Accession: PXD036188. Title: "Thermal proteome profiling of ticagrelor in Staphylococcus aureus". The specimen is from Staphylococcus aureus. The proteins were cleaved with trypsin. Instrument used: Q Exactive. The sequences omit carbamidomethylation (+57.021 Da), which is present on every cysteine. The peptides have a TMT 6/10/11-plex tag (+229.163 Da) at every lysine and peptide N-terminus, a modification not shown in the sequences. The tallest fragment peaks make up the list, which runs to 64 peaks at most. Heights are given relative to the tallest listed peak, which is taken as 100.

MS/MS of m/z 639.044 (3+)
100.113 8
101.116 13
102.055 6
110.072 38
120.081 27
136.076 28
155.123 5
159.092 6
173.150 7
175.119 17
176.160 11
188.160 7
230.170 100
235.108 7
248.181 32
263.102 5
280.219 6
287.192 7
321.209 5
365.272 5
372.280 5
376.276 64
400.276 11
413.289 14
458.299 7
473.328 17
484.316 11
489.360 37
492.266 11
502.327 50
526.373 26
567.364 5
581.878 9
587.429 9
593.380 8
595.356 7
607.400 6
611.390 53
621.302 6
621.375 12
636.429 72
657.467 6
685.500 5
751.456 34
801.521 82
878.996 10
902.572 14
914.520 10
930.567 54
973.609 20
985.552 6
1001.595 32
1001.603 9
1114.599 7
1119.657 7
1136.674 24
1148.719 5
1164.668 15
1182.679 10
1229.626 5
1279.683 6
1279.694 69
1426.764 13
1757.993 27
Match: KVDEAYN[+0.9840]FLK
Certainty: very high, 99%
Modifications: deamidation on N7 | Calculated monoisotopic mass: 1914.1071 Da | Matched intensity: 57% | Bonds covered: 9 of 9 | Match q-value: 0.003 | Precursor neutral mass: 1914.110 Da | Order not shown by the fragments: none
Fragment assignments: 376.28 = y1 +K; 489.36 = y2 +L; 636.43 = y3 +F; 751.46 = y4 +N[+0.9840]; 914.52 = y5 +Y; 985.55 = y6 +A; 1114.60 = y7 +E; 1229.63 = y8 +D; 587.43 = b1 +K; 801.52 = b3 +VD; 930.57 = b4 +E; 1001.60 = b5 +A; 1164.67 = b6 +Y; 1279.69 = b7 +N[+0.9840]; 1426.76 = b8 +F; 902.57 = a4; 973.61 = a5; 1136.67 = a6; 235.11 = internal-AY; 263.10 = internal-N[+0.9840]F; 102.06 = immonium E; 120.08 = immonium F; 136.08 = immonium Y; 230.17 = cleaved tag